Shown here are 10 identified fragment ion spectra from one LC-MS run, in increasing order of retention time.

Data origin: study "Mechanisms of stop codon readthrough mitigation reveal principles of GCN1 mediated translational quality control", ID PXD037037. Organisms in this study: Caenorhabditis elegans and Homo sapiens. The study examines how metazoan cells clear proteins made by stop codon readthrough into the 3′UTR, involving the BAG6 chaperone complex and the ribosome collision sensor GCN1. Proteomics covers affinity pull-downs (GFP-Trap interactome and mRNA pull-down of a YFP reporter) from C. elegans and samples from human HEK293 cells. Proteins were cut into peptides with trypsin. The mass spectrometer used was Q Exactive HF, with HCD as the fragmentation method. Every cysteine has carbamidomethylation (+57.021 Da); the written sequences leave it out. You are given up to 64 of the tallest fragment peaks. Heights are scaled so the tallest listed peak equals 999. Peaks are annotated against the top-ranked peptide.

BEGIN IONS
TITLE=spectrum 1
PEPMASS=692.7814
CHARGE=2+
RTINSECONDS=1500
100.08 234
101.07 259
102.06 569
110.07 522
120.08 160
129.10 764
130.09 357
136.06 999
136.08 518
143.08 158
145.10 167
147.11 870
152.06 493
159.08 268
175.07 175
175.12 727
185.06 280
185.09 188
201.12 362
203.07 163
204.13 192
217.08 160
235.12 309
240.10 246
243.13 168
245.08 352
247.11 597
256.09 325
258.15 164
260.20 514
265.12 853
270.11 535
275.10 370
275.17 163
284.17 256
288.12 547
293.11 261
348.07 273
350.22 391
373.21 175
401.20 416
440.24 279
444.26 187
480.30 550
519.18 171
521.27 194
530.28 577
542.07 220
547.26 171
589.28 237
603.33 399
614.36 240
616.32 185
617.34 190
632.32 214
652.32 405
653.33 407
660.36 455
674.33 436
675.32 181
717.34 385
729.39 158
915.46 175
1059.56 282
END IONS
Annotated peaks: 102.06: a1+; 110.07: immonium H; 129.10: y1-H2O+; 130.09: y1-NH3+; 136.08: immonium Y; 147.11: y1+; 265.12: a2+; 275.10: b2-H2O+; 284.17: y2+; 293.11: b2+; 519.18: b4-H2O+; 589.28: y5+; 653.33: y7-CH4SO+; 717.34: y7+
Proposed peptides:
- EYEDMGASAM[Oxidation]HK	90%

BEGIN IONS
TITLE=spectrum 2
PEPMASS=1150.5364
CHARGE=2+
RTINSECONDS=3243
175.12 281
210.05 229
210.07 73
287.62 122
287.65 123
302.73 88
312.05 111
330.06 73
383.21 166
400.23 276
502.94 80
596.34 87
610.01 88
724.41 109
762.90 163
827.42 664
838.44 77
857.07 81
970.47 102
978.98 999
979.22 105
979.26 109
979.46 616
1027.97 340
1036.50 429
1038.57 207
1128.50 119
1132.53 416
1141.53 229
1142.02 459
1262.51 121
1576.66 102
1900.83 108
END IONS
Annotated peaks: 175.12: y1+; 383.21: y3-NH3+; 400.23: y3+; 724.41: y6+; 762.90: y13++; 827.42: y14++; 838.44: y7+; 970.47: y17-NH3++; 978.98: y17++; 1027.97: y18-NH3++; 1036.50: y18++; 1038.57: y9+; 1141.53: prec-H2O++; 1142.02: prec-NH3++; 1262.51: b11+; 1576.66: b14+; 1900.83: b17+
Proposed peptides:
- MPDSTDEQSRDTVNPVQPQR	90%

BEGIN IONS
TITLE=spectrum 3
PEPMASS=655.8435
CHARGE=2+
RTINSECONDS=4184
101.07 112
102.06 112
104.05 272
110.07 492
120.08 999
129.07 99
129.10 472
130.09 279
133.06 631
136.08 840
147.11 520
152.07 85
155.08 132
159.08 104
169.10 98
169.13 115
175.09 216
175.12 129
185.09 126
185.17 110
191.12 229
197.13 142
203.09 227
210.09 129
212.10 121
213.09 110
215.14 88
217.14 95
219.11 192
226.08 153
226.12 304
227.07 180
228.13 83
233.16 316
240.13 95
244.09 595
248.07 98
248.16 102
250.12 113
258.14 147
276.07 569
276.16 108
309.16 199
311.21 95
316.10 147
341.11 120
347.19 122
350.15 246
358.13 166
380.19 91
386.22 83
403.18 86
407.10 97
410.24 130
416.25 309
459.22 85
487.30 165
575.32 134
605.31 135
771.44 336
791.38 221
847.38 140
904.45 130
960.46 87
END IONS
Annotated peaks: 101.07: immonium Q; 120.08: immonium F; 129.10: y1-H2O+; 130.09: y1-NH3+; 136.08: immonium Y; 147.11: y1+; 191.12: a2+; 219.11: b2+; 386.22: y7++; 459.22: y4-NH3+; 575.32: y5+; 771.44: y7+
Proposed peptides:
- FATGYPVVQSNK	90%

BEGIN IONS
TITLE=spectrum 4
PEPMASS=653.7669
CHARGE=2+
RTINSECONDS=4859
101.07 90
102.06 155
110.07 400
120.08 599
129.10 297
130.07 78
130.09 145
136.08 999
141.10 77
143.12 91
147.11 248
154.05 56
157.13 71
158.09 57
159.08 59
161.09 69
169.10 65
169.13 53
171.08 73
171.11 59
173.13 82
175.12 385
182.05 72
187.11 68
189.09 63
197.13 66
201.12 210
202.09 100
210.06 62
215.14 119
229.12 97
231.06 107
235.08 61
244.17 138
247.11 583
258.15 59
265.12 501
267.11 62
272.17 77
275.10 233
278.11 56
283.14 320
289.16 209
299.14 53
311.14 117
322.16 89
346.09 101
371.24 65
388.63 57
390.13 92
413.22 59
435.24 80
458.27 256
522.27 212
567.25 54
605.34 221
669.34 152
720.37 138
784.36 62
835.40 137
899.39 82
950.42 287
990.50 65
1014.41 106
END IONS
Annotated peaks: 102.06: a1+; 120.08: immonium F; 136.08: immonium Y; 158.09: y1-NH3+; 175.12: y1+; 265.12: a2+; 275.10: b2-H2O+; 322.16: y2+; 346.09: DDD internal; 371.24: y3-CH4SO+; 390.13: b3-H2O+; 435.24: y3+; 458.27: y4-CH4SO+; 522.27: y4+; 605.34: y5-CH4SO+; 669.34: y5+; 720.37: y6-CH4SO+; 784.36: y6+; 835.40: y7-CH4SO+; 899.39: y7+; 950.42: y8-CH4SO+; 1014.41: y8+
Proposed peptides:
- EYDDDFSLM[Oxidation]R	99%

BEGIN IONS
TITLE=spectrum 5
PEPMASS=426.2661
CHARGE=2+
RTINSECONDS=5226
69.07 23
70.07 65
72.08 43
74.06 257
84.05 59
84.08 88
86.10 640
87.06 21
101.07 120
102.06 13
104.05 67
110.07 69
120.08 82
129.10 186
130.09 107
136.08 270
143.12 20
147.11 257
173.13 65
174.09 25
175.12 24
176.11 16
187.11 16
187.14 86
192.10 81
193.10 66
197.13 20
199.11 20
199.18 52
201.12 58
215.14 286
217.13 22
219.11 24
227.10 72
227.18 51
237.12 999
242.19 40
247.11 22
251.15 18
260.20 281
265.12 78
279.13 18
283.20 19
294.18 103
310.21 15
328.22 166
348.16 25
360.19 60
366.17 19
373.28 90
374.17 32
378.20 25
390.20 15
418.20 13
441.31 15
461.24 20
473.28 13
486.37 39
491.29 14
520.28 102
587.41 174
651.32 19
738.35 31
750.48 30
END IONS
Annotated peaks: 74.06: a1+; 84.08: immonium K-NH3; 86.10: immonium L/I; 129.10: y1-H2O+; 130.09: y1-NH3+; 136.08: immonium Y; 147.11: y1+; 187.14: TL-CO internal; 197.13: TL-H2O internal; 199.18: LI-CO internal; 215.14: TL internal; 227.18: LI internal; 237.12: a2+; 242.19: y2-H2O+; 247.11: b2-H2O+; 260.20: y2+; 265.12: b2+; 310.21: TLI-H2O internal; 328.22: TLI internal; 348.16: b3-H2O+; 360.19: YTL-H2O internal; 366.17: b3+; 373.28: y3+; 378.20: YTL internal; 441.31: TLIL internal; 461.24: b4-H2O+; 486.37: y4+; 491.29: YTLI internal; 587.41: y5+; 750.48: y6+
Proposed peptides:
- TYTLILK	99%

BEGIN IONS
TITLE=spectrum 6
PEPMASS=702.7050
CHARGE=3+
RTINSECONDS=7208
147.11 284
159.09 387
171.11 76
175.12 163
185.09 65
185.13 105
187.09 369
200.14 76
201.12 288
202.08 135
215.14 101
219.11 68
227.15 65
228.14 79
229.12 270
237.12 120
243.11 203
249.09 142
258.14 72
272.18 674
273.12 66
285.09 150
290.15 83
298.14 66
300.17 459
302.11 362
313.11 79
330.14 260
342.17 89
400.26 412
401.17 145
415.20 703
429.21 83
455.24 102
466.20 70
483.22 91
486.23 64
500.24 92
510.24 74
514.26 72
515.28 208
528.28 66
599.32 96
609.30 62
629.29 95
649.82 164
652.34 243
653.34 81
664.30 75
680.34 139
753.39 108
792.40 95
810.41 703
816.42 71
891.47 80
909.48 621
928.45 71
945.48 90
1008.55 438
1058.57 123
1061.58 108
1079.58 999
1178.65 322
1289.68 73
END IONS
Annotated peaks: 147.11: y1+; 159.09: immonium W; 171.11: VA internal; 185.13: LA internal; 200.14: QV-CO internal; 201.12: DL-CO internal; 202.08: SN internal; 228.14: QV internal; 229.12: DL internal; 243.11: NQ internal; 258.14: y5++; 272.18: a2+; 273.12: ASN internal; 300.17: b2+; 302.11: WD internal; 330.14: SNQ internal; 400.26: y4+; 415.20: b3+; 429.21: SNQV internal; 455.24: y9++; 486.23: WDLA internal; 515.28: y5+; 528.28: b4+; 599.32: b5+; 652.34: y6+; 753.39: y7+; 792.40: y8-H2O+; 810.41: y8+; 891.47: y9-H2O+; 909.48: y9+; 928.45: b8+; 1008.55: y10+; 1061.58: y11-H2O+; 1079.58: y11+; 1178.65: y12+; 1289.68: y13-NH3+
Proposed peptides:
- LWDLASNQVAVVGTHDGPVK	99%

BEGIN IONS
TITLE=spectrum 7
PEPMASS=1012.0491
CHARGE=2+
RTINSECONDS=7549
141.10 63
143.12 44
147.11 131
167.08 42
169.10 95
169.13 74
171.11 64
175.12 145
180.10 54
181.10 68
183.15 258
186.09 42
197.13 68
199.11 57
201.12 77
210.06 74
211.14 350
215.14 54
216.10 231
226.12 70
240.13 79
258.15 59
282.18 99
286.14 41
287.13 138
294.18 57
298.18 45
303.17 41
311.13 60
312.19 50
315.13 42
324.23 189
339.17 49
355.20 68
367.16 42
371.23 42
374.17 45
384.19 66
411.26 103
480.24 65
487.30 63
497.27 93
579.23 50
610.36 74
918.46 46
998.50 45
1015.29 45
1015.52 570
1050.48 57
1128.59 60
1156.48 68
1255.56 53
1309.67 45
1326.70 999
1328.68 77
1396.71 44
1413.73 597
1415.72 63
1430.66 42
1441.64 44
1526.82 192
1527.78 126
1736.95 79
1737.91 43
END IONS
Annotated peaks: 141.10: AP-CO internal; 169.10: AP internal; 171.11: PT-CO internal; 175.12: y1+; 181.10: PT-H2O internal; 183.15: PL-CO internal; 186.09: NA internal; 197.13: TL-H2O internal; 199.11: PT internal; 201.12: LS internal; 211.14: PL internal; 215.14: TL internal; 216.10: b2+; 282.18: APL internal; 287.13: b3+; 294.18: PTL-H2O internal; 298.18: LSP internal; 303.17: y2+; 312.19: PTL internal; 315.13: NEA internal; 324.23: PLL internal; 367.16: b4-NH3+; 384.19: b4+; 411.26: PLLS internal; 480.24: b5-NH3+; 487.30: y4+; 497.27: b5+; 610.36: b6+; 918.46: y8+; 1015.52: y9+; 1309.67: y12-NH3+; 1326.70: y12+; 1396.71: y13-NH3+; 1413.73: y13+; 1526.82: y14+; 1736.95: y16+
Proposed peptides:
- TNAPLLSPTLPSTNEALQR	99%

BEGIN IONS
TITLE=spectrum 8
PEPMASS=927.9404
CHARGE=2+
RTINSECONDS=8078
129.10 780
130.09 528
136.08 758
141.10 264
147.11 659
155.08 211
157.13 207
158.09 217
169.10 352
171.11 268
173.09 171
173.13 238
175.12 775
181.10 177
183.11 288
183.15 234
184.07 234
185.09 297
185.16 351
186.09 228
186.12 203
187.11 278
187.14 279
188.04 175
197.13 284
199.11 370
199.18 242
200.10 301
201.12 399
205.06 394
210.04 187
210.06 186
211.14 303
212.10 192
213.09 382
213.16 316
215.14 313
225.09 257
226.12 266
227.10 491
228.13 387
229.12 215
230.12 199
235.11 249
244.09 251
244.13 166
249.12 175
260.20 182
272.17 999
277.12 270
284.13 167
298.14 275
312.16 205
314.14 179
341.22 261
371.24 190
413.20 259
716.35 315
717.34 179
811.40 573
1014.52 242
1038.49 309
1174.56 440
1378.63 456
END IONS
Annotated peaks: 158.09: y1-NH3+; 175.12: y1+; 187.14: a2+; 197.13: b2-H2O+; 215.14: b2+; 272.17: y2+; 312.16: b3-H2O+; 371.24: y3+; 716.35: y6+; 1014.52: y9+; 1174.56: y10+; 1378.63: y12+
Proposed peptides:
- LTDFGFCGQLSEEVPR	99%

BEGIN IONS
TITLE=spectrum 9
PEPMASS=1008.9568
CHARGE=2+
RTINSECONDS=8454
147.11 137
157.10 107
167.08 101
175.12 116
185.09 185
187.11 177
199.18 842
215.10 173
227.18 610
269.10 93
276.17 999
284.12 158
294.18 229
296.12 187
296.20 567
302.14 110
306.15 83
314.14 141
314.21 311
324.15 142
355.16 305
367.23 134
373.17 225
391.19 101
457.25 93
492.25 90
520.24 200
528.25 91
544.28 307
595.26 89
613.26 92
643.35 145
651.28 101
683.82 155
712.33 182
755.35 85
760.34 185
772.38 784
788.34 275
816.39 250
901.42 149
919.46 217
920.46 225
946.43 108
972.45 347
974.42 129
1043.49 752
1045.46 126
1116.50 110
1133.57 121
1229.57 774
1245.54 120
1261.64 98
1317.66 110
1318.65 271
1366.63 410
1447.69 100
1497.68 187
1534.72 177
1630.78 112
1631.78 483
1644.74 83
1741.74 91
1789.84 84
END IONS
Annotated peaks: 175.12: y1+; 187.11: a2+; 215.10: b2+; 269.10: MH internal; 276.17: y2+; 284.12: b3-H2O+; 302.14: b3+; 306.15: SAF internal; 324.15: HW internal; 355.16: b4-H2O+; 373.17: b4+; 391.19: y3+; 492.25: a5+; 520.24: b5+; 528.25: y4+; 651.28: b6+; 683.82: y11++; 755.35: y6-NH3+; 760.34: a7+; 772.38: y6+; 788.34: b7+; 901.42: y7+; 946.43: a8+; 972.45: y8+; 974.42: b8+; 1043.49: y9+; 1045.46: b9+; 1116.50: b10+; 1229.57: y10+; 1245.54: b11+; 1366.63: y11+; 1497.68: y12+; 1644.74: y13+; 1741.74: b15+
Proposed peptides:
- DVSAFMHWAAEPFHDTR	99%
Probable co-eluting peptide: IISAPSEGGANVFEVSYFK/2 at m/z 1008.01, with 147.11: y1+; 227.18: b2+; 294.18: y2+; 314.21: b3+; 544.28: y4+; 919.46: y7+; 1630.78: y15+

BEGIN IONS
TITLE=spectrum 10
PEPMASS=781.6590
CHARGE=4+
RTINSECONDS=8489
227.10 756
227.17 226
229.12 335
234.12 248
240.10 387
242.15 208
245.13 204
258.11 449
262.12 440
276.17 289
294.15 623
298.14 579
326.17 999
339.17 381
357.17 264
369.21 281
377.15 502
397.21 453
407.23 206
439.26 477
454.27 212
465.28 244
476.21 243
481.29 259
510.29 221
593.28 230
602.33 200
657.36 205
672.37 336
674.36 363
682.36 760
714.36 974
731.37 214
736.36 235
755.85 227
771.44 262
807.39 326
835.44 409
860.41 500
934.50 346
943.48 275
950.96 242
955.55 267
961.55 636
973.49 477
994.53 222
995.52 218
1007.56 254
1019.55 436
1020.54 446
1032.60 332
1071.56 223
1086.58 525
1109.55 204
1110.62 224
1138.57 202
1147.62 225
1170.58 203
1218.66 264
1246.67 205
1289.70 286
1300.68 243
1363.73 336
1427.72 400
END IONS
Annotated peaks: 294.15: y2+; 298.14: b3+; 326.17: PEV internal; 369.21: a4+; 397.21: b4+; 407.23: y3+; 439.26: PEVL internal; 454.27: KPDL internal; 510.29: b5+; 593.28: PGMAHV internal; 657.36: b6+; 672.37: y6-CH4SO+; 682.36: y13-CH4SO++; 714.36: y13++; 736.36: y6+; 771.44: y7-CH4SO+; 807.39: y14++; 835.44: y7+; 934.50: y8+; 950.96: y17++; 1071.56: y9+; 1110.62: b10+; 1427.72: y13+
Proposed peptides:
- APEVLFKPDLIGTEWPGMAHVVNQSIM[Oxidation]K	99%